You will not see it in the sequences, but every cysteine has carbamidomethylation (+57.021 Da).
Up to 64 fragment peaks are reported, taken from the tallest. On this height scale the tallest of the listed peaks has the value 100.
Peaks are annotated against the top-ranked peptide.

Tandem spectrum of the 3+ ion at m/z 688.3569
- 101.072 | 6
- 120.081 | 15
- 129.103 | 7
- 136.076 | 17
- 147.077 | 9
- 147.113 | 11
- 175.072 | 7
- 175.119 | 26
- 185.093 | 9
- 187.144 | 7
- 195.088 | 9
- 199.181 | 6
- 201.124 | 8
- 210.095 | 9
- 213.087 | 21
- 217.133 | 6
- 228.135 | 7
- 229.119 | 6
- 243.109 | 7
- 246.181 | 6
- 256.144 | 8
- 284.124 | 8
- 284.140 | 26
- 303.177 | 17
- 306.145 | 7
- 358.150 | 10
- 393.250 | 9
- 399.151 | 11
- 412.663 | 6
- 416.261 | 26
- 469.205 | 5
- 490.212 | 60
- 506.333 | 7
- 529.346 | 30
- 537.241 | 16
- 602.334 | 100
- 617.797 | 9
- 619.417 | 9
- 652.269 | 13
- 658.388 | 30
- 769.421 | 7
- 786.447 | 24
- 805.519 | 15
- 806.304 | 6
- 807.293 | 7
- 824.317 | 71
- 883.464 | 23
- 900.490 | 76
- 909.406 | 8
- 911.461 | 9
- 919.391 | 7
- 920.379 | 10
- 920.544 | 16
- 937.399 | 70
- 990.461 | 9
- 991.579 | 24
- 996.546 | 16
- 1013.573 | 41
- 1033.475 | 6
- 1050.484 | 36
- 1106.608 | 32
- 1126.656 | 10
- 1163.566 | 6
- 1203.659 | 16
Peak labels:
175.119: y1
303.177: y2
416.261: y3
529.346: y4
658.388: y5
786.447: y6
900.490: y7
1013.573: y8
1126.656: y9
195.088: b2
537.241: b5
652.269: b6
824.317: b8
412.663: b8^2+
937.399: b9
469.205: b9^2+
1050.484: b10
1163.566: b11
769.421: y6-NH3
883.464: y7-NH3
996.546: y8-NH3
806.304: b8-H2O
807.293: b8-NH3
919.391: b9-H2O
920.379: b9-NH3
909.406: a9
201.124: int LD-CO
228.135: int NL
229.119: int LD
243.109: int NQ
101.072: imm(Q)
Sequence: GHDNLDGDILLNQELLQR
Estimated confidence: 99%
Elemental formula: C87H143N27O31; Theoretical neutral mass: 2062.0443 Da; Error: +2.2 ppm; Cleavages seen: 13 of 17

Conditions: Organism of origin: Actinia fragacea. Experimental condition: extract: SDT buffer protein extract, trypsin digest. Cleaved with trypsin. The spectra come from Q Exactive HF, and fragmentation was by HCD.